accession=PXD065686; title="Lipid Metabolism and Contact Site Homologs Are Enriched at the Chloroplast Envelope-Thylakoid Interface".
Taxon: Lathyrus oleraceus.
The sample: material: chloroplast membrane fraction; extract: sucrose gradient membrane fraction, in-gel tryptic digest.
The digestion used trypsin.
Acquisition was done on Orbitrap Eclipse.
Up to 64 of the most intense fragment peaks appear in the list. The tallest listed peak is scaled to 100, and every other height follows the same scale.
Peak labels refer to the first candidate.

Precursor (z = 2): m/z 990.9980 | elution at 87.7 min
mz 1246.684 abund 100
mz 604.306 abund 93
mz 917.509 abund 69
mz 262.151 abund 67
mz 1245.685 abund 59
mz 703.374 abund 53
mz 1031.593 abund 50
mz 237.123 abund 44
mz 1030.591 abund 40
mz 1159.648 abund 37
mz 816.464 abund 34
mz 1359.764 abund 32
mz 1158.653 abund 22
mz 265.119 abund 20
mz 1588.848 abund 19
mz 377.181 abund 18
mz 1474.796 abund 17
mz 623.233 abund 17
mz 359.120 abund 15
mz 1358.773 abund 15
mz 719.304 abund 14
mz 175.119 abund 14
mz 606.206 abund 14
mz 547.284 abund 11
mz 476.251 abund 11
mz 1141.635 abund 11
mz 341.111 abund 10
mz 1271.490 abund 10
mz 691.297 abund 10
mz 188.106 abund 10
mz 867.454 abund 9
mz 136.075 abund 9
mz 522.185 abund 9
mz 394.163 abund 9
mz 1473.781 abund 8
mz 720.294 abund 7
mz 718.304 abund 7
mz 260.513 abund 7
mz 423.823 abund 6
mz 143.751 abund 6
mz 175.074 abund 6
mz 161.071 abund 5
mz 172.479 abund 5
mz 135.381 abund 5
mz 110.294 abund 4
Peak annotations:
ion	m/z
y6	604.31
y9	917.51
y2	262.15
y12	1245.69
y7	703.37
y10 isotope	1031.59
a2	237.12
y10	1030.59
y8	816.46
y11	1158.65
b2	265.12
y3	377.18
b5	623.23
int. END	359.12
y13	1358.77
y1	175.12
b5-NH3	606.21
y5	547.28
y4	476.25
y11-NH3	1141.64
int. END-H2O	341.11
Imm-Y	136.08
int. YEND	522.19
b3	394.16
y14	1473.78
b6-H2O	718.30
Possible identities:
#1 TYENDLSQLTLVGAVDSR	0.99
Chemical formula: C84H137N23O32; Calculated mass: 1979.9800 Da; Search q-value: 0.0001; Organism: Pisum sativum; Precursor neutral mass: 1979.981 Da